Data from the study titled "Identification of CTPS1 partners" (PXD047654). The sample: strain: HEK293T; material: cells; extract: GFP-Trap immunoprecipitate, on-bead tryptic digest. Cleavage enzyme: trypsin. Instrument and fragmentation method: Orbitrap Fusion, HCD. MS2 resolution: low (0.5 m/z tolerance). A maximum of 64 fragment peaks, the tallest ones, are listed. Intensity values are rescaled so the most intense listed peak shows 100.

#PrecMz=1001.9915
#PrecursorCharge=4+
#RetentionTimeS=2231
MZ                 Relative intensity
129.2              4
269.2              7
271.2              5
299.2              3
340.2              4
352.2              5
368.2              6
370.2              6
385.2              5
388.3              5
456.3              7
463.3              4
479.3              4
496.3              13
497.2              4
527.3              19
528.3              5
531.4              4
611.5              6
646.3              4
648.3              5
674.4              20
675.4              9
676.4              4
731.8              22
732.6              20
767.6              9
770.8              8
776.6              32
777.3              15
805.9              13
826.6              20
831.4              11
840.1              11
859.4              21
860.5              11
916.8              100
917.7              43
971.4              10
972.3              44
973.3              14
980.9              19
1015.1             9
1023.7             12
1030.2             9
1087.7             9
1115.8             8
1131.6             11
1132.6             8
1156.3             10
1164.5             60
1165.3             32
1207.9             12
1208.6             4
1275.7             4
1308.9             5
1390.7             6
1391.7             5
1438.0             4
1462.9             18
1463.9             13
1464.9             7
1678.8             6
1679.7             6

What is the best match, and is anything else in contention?
NRNAAFGQSGGAGSDSNSPGNVQPNSAPSVESHPVLEKLK (99%)

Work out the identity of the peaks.
b20²⁺ or y17²⁺ at 916.8, y22²⁺ at 1164.5, y22³⁺ at 776.6, b8 at 859.4, y7 at 826.6, b6 at 674.4, b5 at 527.3, y18²⁺ at 980.9, y13 at 1462.9, y23³⁺ at 805.9, y13 isotope at 1463.9, y23²⁺ or y37³⁺ at 1207.9, b22²⁺ at 1023.7, b18²⁺ at 840.1, b8 isotope at 860.5, b12 at 1131.6, b6 isotope at 675.4, y14²⁺ at 767.6, y19²⁺ at 1030.2, b23²⁺ at 1087.7, b12 isotope at 1132.6, y21²⁺ at 1115.8, b4 at 456.3, b3-NH3 at 368.2, b15 at 1390.7, b18 at 1678.8, b18 isotope at 1679.7, b15 isotope at 1391.7, b5 isotope at 528.3, b3 at 385.2, y3 at 388.3, b2 at 271.2, a6 at 646.3, y28²⁺ at 1438.0, b14 at 1275.7, y1-H2O at 129.2

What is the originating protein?
YTH domain-containing family protein 1 (YTHDF1, Q9BYJ9), residues 333 to 372.